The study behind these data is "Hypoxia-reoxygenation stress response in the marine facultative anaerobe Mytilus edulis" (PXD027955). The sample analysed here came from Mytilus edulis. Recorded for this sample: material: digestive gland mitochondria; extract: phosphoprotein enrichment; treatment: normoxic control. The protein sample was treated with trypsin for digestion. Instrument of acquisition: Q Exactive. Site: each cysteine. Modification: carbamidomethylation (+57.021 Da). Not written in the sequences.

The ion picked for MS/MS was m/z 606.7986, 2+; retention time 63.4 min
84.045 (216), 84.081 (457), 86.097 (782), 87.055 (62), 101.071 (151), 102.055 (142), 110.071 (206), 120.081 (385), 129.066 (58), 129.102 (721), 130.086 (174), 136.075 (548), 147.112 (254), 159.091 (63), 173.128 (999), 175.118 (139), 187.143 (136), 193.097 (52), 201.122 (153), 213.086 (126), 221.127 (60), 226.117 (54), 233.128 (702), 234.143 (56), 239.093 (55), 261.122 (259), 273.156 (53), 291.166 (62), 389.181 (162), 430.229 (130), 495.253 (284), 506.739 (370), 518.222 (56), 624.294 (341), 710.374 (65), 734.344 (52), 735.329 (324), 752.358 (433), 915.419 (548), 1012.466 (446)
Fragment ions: 147.112 (y1 +K); 234.143 (y2 +S); 291.166 (y3 +G); 495.253 (y5 +GF); 624.294 (y6 +E); 752.358 (y7 +Q); 915.419 (y8 +Y); 1012.466 (y9 +P); 506.739 (y9(2+)); 201.122 (b2 +SI); 129.102 (y1-H2O); 130.086 (y1-NH3); 273.156 (y3-H2O); 734.344 (y7-H2O); 735.329 (y7-NH3); 173.128 (a2); 233.128 (int(PY-CO)); 261.122 (int(PY)); 389.181 (int(PYQ)); 518.222 (int(PYQE)); 84.045 (E-H2O immonium); 84.081 (K-NH3 immonium); 86.097 (L/I immonium); 101.071 (Q immonium); 102.055 (E immonium); 120.081 (F immonium); 136.075 (Y immonium)
First choice: SIPYQEGFGSK (0.99)
Modifications: none | Elemental formula: C55H81N13O18 | Error: +0.3 ppm | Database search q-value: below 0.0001 | Species: Mytilus edulis | Measured neutral mass: 1211.583 Da | Residues whose order the peaks leave open: S1-I2, G7-F8